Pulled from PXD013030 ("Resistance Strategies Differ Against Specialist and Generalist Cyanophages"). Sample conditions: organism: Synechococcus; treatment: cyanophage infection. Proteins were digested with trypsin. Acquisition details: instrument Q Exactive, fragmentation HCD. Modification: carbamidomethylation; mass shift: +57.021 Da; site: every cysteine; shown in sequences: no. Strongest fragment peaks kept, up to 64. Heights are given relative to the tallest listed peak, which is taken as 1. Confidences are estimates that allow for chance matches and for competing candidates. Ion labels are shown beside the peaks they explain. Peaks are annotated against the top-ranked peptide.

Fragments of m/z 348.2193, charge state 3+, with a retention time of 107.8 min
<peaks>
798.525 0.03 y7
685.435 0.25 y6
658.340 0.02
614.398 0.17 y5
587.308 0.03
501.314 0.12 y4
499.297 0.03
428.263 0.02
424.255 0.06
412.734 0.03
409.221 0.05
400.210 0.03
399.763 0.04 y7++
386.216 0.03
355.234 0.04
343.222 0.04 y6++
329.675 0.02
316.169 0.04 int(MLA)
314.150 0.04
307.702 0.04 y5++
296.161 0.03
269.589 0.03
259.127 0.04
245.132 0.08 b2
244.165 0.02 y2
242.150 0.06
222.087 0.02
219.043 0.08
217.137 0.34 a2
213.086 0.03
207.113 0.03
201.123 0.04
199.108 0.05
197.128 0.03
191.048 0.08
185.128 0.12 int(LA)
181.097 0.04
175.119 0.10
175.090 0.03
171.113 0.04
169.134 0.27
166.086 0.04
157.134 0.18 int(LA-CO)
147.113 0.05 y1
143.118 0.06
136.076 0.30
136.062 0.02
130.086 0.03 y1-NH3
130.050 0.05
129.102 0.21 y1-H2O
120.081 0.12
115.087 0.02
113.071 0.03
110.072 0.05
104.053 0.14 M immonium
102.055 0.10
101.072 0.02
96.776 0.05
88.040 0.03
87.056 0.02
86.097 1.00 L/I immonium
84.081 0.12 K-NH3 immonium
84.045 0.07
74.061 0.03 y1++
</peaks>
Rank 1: LMLALTRPK
Estimated probability: 85%
Other possibilities: none found
Modifications: none
Chemical formula: C47H87N13O11S
Theoretical neutral mass: 1041.6369 Da
Error: -0.8 ppm
Intensity explained: 56%
Bond coverage: 6 of 8
Precursor neutral mass: 1041.636 Da